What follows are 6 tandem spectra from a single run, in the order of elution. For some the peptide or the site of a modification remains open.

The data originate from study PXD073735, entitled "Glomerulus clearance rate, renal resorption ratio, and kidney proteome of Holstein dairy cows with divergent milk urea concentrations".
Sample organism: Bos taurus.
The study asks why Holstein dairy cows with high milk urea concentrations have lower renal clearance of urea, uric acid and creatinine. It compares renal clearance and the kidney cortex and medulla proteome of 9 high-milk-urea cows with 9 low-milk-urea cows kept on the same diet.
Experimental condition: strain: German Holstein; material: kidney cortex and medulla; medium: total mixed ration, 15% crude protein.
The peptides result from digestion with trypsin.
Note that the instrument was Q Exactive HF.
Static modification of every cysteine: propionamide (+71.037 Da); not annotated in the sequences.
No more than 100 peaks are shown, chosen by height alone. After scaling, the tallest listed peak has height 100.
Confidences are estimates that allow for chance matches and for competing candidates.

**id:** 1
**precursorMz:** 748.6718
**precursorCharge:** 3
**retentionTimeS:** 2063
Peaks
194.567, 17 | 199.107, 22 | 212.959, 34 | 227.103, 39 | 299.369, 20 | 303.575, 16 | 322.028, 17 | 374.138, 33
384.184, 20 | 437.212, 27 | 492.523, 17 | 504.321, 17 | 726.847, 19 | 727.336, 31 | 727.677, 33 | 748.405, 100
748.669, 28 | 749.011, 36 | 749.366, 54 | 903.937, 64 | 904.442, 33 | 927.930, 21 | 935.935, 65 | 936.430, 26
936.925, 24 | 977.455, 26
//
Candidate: PEM[Oxidation]PENM[Oxidation]EQEEVNIPNRR
Confidence: 60%
Other contenders: none close
Peaks accounted for:
935.935	y(15)++
227.103	b(2) +PE
374.138	b(3) +M[Oxidation]
903.937	y(15)-CH4SO++
199.107	a(2)
727.336	precursor-CH4SO+++
748.669	precursor+++
904.442	y(15)-CH4SO++ iso1
936.430	y(15)++ iso1
936.925	y(15)++ iso2

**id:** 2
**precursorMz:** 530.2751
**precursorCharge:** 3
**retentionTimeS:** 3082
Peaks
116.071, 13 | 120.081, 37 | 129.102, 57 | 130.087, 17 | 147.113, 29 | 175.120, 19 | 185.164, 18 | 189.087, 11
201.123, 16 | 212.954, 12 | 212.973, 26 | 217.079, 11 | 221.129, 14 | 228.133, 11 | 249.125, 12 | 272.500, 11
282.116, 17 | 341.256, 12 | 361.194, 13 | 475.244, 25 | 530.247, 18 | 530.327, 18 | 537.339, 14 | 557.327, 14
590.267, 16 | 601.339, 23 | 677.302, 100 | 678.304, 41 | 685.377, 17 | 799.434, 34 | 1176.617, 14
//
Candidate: KLVTDQNISDNWR
Confidence: 99%
Other contenders: none close
Monoisotopic mass: 1587.8005 Da | Share of listed intensity explained: 46%
Peaks accounted for:
175.120	y(1) +R
361.194	y(2) +W
475.244	y(3) +N
590.267	y(4) +D
677.302	y(5) +S
341.256	b(3) +KLV
557.327	b(5) +TD
685.377	b(6) +Q
799.434	b(7) +N
201.123	internal VT
228.133	internal NI
678.304	y(5) iso1

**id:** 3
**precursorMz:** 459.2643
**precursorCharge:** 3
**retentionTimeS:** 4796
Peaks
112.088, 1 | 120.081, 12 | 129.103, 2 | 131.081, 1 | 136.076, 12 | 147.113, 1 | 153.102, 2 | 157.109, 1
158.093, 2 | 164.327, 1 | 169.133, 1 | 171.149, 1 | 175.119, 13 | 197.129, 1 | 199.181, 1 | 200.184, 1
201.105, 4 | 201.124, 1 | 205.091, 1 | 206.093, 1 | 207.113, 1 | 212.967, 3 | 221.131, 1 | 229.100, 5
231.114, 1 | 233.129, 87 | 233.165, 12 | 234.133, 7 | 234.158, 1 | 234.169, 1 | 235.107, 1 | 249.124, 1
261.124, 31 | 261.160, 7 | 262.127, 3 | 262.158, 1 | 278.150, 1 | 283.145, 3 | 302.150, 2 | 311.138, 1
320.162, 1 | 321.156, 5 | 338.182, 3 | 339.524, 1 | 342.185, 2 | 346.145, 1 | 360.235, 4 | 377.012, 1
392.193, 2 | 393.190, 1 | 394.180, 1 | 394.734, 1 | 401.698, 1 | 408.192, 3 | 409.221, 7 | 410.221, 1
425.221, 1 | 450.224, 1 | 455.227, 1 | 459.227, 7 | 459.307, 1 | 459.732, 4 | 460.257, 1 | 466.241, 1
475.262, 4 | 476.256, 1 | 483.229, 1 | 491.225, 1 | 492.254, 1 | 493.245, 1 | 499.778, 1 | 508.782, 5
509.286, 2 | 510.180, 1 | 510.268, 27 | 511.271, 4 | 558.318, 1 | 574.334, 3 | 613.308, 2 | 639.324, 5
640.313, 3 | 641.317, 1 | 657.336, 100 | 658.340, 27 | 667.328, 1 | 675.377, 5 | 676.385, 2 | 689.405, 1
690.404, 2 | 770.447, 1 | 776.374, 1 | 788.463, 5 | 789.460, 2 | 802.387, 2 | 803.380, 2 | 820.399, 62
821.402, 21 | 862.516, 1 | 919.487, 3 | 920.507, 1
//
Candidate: FIVPMLTVDGKR
Confidence: 99%
Other contenders: none close
Monoisotopic mass: 1374.7693 Da | Share of listed intensity explained: 14% | Source protein: Aldo-keto reductase family 1 member A1 (AKR1A1, Q3ZCJ2) | Taxon: Bos taurus
Peaks accounted for:
175.119	y(1) +R
360.235	y(3) +GK
475.262	y(4) +D
574.334	y(5) +V
675.377	y(6) +T
788.463	y(7) +L
394.734	y(7)++
508.782	y(9)++ +PM
339.524	y(9)+++
558.318	y(10)++ +V
261.160	b(2) +FI
157.109	y(1)-H2O
158.093	y(1)-NH3
770.447	y(7)-H2O
499.778	y(9)-H2O++
233.165	a(2)
112.088	imm(R-NH3)
120.081	imm(F)
234.169	a(2) iso1
509.286	y(9)++ iso1
676.385	y(6) iso1
789.460	y(7) iso1

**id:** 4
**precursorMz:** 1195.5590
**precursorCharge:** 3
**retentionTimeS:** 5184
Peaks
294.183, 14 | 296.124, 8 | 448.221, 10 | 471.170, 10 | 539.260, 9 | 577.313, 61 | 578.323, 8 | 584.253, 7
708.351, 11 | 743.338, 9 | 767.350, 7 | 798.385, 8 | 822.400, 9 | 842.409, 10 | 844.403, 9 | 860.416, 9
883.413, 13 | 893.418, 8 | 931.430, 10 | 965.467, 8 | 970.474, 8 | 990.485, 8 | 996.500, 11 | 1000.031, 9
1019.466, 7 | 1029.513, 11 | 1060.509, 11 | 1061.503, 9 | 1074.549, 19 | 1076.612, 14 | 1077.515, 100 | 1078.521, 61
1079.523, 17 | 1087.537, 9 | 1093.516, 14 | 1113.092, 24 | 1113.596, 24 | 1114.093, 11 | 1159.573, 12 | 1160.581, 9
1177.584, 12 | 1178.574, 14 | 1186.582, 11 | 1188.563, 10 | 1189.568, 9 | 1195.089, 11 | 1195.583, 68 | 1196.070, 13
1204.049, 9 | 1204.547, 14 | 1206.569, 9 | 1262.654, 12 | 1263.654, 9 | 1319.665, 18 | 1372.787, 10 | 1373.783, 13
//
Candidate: IGYNPDTVAFVPISGWNGDDM[Oxidation]LEPSANMPWFK
Confidence: 80%
Other contenders: none close
Peaks accounted for:
294.183	y(2) +FK
577.313	y(4) +PW
708.351	y(5) +M
822.400	y(6) +N
893.418	y(7) +A
1077.515	y(9) +PS
539.260	y(9)++
1206.569	y(10) +E
1319.665	y(11) +L
1204.547	y(21)++
448.221	b(4)
860.416	b(8)
1177.584	b(11) +AFV
1188.563	y(10)-H2O
743.338	b(7)-H2O
842.409	b(8)-H2O
1060.509	b(10)-H2O
1159.573	b(11)-H2O
1061.503	b(10)-H2O iso1
1078.521	y(9) iso1
1079.523	y(9) iso2
1160.581	b(11)-H2O iso1
1189.568	y(10)-H2O iso1

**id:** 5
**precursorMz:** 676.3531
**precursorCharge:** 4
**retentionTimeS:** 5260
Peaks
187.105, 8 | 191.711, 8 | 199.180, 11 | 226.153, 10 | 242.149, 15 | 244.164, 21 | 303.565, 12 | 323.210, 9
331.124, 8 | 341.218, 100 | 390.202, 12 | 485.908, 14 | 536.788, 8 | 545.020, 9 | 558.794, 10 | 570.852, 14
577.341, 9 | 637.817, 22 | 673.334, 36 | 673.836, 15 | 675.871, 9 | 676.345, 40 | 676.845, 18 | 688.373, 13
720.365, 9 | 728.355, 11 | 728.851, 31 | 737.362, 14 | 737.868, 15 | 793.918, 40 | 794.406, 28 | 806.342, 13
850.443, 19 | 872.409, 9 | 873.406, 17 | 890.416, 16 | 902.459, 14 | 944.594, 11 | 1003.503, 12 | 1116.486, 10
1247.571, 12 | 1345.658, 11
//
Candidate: VDNTAIEFLLLQASDGIHHWTPPK
Confidence: 90%
Other contenders: none close
Monoisotopic mass: 2701.3864 Da | Share of listed intensity explained: 59% | Source protein: Bis(5'-nucleosyl)-tetraphosphatase [asymmetrical] (NUDT2, Q29RJ1) | Taxon: Bos taurus
Peaks accounted for:
244.164	y(2) +PK
341.218	y(3) +P
902.459	y(7)
536.788	y(9)++ +GI
637.817	y(11)++ +SD
1345.658	y(12) +A
673.334	y(12)++
737.362	y(13)++ +Q
850.443	y(15)++ +LL
890.416	b(8)
1003.503	b(9) +L
226.153	y(2)-H2O
728.355	y(13)-H2O++
728.851	y(13)-NH3++
872.409	b(8)-H2O
873.406	b(8)-NH3
187.105	a(2)
242.149	internal LQ
331.124	internal DNT
390.202	internal IEF
673.836	y(12)++ iso1
737.868	y(13)++ iso1

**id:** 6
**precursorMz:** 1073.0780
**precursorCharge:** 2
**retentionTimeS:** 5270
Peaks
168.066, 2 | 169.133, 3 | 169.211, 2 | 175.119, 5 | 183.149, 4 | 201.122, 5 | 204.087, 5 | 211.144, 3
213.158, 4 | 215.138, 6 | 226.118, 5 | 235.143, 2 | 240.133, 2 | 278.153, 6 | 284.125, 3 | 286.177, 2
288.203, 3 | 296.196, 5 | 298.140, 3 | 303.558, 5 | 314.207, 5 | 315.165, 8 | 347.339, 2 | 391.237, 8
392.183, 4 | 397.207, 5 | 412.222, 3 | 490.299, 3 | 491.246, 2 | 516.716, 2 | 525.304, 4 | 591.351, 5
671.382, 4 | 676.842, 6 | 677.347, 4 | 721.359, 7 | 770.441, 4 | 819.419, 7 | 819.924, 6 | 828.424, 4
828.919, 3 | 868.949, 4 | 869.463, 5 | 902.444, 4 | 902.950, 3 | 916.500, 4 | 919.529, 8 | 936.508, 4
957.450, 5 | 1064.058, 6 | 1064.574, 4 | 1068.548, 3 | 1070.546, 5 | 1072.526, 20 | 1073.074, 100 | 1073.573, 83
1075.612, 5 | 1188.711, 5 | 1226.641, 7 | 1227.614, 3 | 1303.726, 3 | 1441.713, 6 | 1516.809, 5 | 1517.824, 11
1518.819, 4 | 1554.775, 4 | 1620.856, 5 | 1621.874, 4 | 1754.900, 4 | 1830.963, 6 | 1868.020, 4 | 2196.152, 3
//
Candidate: KGEPISTEDLGVSGALTVLMK
Confidence: 99%
Other contenders: none close
Monoisotopic mass: 2144.1399 Da | Share of listed intensity explained: 77% | Source protein: C-1-tetrahydrofolate synthase, cytoplasmic (MTHFD1, A4FUD0) | Taxon: Bos taurus
Peaks accounted for:
278.153	y(2) +MK
391.237	y(3) +L
490.299	y(4) +V
591.351	y(5) +T
919.529	y(9)
1075.612	y(11) +GV
1188.711	y(12) +L
1303.726	y(13) +D
1620.856	y(16) +STE
1830.963	y(18) +PI
315.165	b(3) +KGE
412.222	b(4) +P
525.304	b(5) +I
957.450	b(9)
1070.546	b(10) +L
1226.641	b(12) +GV
1441.713	b(15) +SGA
721.359	b(15)++
1554.775	b(16) +L
828.424	b(17)++ +T
1754.900	b(18) +V
1868.020	b(19) +L
1516.809	y(15)-NH3
298.140	b(3)-NH3
676.842	b(14)-H2O++
819.419	b(17)-H2O++
868.949	b(18)-H2O++
869.463	b(18)-NH3++
1064.058	precursor-H2O++
1064.574	precursor-NH3++
1073.074	precursor++
183.149	internal PI-CO
201.122	internal IS
211.144	internal PI
213.158	internal VL
215.138	internal LT
284.125	internal GEP
286.177	internal ALT
296.196	internal LTV-H2O
314.207	internal LTV
397.207	internal GEPI
677.347	b(14)-H2O++ iso1
819.924	b(17)-H2O++ iso1
828.919	b(17)++ iso1
1073.573	precursor++ iso1